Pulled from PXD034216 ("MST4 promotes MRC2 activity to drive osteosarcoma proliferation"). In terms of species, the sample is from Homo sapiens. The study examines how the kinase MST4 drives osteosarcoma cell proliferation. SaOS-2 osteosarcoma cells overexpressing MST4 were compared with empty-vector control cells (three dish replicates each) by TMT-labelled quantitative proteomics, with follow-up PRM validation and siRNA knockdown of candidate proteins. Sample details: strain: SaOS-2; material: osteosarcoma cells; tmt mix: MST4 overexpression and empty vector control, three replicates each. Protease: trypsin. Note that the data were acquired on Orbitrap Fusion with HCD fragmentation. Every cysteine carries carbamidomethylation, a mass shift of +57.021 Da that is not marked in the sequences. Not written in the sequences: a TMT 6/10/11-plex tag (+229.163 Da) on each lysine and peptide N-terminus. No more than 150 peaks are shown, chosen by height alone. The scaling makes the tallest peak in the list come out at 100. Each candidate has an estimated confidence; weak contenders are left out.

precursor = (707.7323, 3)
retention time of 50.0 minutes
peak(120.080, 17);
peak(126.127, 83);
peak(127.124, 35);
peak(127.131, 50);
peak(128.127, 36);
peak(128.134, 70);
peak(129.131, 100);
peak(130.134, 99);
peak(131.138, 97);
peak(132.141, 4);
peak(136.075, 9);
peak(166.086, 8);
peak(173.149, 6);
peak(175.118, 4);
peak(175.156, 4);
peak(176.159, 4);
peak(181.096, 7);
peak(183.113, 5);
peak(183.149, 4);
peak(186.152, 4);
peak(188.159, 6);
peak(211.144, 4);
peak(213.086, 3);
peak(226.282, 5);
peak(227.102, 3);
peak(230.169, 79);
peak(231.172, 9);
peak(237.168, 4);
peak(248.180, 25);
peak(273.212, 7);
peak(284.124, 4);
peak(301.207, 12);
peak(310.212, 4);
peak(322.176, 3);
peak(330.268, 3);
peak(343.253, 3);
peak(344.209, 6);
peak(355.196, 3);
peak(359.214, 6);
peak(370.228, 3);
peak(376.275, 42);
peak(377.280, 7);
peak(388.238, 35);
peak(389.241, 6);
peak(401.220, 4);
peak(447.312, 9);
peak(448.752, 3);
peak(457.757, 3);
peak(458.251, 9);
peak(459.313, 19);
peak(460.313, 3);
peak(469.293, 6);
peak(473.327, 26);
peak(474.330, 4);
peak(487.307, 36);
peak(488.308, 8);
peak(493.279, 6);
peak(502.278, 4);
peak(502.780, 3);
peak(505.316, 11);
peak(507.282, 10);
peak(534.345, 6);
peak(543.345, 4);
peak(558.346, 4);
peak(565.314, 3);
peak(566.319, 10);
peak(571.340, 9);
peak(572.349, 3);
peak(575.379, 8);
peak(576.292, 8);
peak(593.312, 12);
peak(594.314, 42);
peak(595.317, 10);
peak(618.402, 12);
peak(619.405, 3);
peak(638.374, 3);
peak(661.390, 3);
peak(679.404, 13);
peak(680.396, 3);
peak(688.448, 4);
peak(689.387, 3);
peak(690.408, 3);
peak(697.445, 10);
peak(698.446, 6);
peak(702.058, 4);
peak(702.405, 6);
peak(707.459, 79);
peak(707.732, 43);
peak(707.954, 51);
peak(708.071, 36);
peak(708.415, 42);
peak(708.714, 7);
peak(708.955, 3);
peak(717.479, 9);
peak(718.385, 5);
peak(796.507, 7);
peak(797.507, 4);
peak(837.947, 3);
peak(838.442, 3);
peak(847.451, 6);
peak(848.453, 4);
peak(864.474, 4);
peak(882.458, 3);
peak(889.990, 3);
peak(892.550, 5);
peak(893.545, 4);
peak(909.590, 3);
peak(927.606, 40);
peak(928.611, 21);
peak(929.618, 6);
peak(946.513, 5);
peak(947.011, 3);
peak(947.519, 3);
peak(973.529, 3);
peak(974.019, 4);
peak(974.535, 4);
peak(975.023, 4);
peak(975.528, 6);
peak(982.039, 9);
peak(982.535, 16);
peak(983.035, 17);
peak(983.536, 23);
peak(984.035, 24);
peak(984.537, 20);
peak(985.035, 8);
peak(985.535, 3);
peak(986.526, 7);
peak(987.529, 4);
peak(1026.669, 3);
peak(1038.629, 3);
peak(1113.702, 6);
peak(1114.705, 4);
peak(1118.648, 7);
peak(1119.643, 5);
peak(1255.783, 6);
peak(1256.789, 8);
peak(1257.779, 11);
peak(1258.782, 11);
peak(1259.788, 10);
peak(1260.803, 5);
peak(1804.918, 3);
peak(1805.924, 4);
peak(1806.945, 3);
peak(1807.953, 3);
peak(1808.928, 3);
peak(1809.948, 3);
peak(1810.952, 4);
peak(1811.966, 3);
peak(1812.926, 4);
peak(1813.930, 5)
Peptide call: NNLFERPEGFLQAK (99%)
Modifications: only the fixed ones
Elemental formula: C91[13C]8H155N23[15N]2O26
Theoretical neutral mass: 2120.1784 Da
Intensity explained: 48%
Cleavages seen: 11 of 13
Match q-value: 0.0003
Protein: C-myc promoter-binding protein (DENND4A, Q7Z401)
Protein's organism: Homo sapiens
Order taken from the database: P7-E8, G9-F10
Explained peaks: 129.13 -> reporter, 130.13 -> reporter, 131.14 -> reporter, 126.13 -> reporter, 230.17 -> cleaved tag, 128.13 -> reporter, 127.13 -> reporter, 707.73 -> precursor^3, 376.28 -> y1, 128.13 -> reporter, 708.07 -> precursor^3 13C, 127.12 -> reporter, 120.08 -> Imm-F, 571.34 -> b3, 447.31 -> y2, 458.25 -> b2, 231.17 -> cleaved tag 13C, 575.38 -> y3, 1118.65 -> y8, 986.53 -> b6-17, 377.28 -> y1 13C, 702.41 -> y10^2, 847.45 -> b5, 344.21 -> b1, 493.28 -> b6-18^2, 1119.64 -> y8 13C, 892.55 -> y6, 848.45 -> b5 13C, 987.53 -> b6-17 13C, 558.35 -> y3-17, 702.06 -> precursor-17^3, 132.14 -> reporter 13C, 502.28 -> b6^2, 688.45 -> y4, 543.35 -> a3, 864.47 -> b13-18^2, 837.95 -> b12^2, 838.44 -> b12^2 13C, 502.78 -> b6^2 13C, 572.35 -> b3 13C